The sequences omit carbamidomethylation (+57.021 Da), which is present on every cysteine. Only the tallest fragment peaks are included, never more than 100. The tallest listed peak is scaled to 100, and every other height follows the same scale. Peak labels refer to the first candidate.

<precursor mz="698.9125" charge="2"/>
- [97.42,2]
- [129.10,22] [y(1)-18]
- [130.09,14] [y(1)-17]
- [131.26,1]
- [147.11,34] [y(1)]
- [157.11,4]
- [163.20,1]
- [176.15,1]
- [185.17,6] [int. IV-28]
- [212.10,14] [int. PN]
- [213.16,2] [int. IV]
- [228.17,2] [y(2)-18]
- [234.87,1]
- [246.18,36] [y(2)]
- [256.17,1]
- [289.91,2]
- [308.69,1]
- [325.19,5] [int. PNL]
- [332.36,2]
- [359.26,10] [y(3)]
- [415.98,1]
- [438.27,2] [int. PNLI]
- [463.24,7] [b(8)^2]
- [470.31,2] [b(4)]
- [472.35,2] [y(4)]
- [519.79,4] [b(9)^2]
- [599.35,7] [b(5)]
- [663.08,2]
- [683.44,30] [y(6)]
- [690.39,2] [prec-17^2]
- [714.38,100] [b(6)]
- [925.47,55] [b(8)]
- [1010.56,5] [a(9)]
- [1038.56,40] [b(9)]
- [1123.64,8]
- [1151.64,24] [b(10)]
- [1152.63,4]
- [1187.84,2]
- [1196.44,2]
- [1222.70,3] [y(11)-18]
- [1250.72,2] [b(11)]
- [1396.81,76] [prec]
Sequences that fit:
1. RITVEDPNLIVK	near certain
Mods: none
Molecular formula: C62H109N17O19
Calculated mass: 1395.8086 Da
Matched intensity: 93%
Bond coverage: 7 of 11
Source protein: Elongation factor 2 (fusA, A0A060HQK7)
Measured neutral mass: 1395.810 Da
Residues whose order the peaks leave open: R1-V4, P7-N8

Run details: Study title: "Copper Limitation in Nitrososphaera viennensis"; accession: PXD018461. The specimen is from Nitrososphaera viennensis EN76. The proteins had been digested by trypsin. MS used: Q Exactive Plus. Fragment m/z values are singly charged equivalents where a charge could be assigned, and as recorded otherwise.